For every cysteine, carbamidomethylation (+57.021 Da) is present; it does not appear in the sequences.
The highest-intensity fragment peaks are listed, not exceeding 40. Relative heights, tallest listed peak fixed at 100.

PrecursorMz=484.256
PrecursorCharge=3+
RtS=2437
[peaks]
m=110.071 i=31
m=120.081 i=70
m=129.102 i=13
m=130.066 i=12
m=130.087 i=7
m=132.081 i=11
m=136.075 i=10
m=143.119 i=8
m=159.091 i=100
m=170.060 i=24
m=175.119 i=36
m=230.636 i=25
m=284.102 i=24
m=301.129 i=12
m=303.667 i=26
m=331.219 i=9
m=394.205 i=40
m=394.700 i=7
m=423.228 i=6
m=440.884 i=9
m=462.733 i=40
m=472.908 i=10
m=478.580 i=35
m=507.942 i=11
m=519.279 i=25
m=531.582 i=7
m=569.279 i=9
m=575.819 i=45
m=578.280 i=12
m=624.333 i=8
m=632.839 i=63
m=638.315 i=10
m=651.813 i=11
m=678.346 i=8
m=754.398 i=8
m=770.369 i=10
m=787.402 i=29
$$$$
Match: WNLLHPTEERR
Reliability: near certain
Calculated mass: 1449.7477 Da; Precursor neutral mass: 1449.746 Da; Stretches of unproven order: P6-E8
Fragment ions:
* 159.091 = immonium W
* 632.839 = y10 2+
* 575.819 = y9 2+
* 462.733 = y7 2+
* 394.205 = y6 2+
* 175.119 = y1
* 478.580 = prec-NH3 3+
* 110.071 = immonium H
* 787.402 = y6
* 230.636 = y3 2+
* 519.279 = y8 2+
* 284.102 = b2-NH3
* 301.129 = b2
* 331.219 = y2
* 624.333 = y10-NH3 2+

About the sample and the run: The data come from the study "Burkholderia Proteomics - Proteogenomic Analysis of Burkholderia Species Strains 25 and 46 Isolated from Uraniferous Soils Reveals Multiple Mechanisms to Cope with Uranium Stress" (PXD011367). The sample was obtained from Burkholderia sp. H5.7(2011). Conditions of this sample: strain: SRS-46; genome: SAMN08567954; material: cells; treatment: uranyl nitrate; dose: 1000 µM uranium; time: 1 day; medium: 4 M medium with 0.04% yeast extract. enzyme=trypsin. Recorded on Q Exactive.